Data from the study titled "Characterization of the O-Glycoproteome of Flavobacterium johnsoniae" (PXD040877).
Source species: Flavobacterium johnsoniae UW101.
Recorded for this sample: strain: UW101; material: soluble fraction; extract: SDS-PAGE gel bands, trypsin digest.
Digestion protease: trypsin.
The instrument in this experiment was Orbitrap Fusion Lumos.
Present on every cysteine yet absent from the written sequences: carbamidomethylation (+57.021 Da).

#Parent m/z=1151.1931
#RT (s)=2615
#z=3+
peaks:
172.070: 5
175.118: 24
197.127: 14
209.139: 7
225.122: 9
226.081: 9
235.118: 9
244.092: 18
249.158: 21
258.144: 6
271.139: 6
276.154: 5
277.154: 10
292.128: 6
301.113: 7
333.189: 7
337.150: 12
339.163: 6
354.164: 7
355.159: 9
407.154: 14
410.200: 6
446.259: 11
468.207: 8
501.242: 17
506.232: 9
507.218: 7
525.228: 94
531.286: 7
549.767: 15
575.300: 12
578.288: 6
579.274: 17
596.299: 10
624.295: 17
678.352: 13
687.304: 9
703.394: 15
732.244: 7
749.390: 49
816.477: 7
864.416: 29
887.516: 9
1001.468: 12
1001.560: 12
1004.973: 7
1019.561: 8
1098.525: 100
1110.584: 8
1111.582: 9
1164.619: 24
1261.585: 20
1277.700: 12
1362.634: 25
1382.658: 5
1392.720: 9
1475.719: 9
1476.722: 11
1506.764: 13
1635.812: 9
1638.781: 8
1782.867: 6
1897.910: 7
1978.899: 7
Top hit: [Gln->pyro-Glu]-QIENGVVDAYTHVM[Oxidation]EQYLTYPHDAFLQDR
Assignment confidence: firm, 99%
Molecular formula: C154H223N39O50S
Monoisotopic mass: 3450.5827 Da
Precursor error: -7.3 ppm
Share of listed intensity explained: 66%
Protein's organism: Flavobacterium johnsoniae
Neutral mass: 3450.557 Da
Residues whose order the peaks leave open: Q1-I2, V7-Q16, L26-D28
Identified fragments: [(1098.525, "y(9)"), (525.228, "b(5)"), (749.390, "y(6)"), (864.416, "y(7)"), (1362.634, "y(11)"), (175.118, "y(1)"), (249.158, "internal-YL-CO"), (1261.585, "y(10)"), (244.092, "internal-EN"), (624.295, "b(6)"), (501.242, "y(8)^2+"), (549.767, "y(9)^2+"), (197.127, "a(2)"), (678.352, "y(5)"), (1001.468, "y(8)"), (1476.722, "y(12) iso1"), (277.154, "internal-YL"), (596.299, "a(6)"), (235.118, "internal-PH"), (1475.719, "y(12)"), (225.122, "b(2)"), (226.081, "internal-EN-H2O"), (1638.781, "y(13)"), (468.207, "b(4)"), (507.218, "b(5)-H2O"), (354.164, "b(3)"), (531.286, "y(4)"), (301.113, "internal-ENG"), (292.128, "internal-QY"), (271.139, "internal-NGV"), (172.070, "internal-NG")]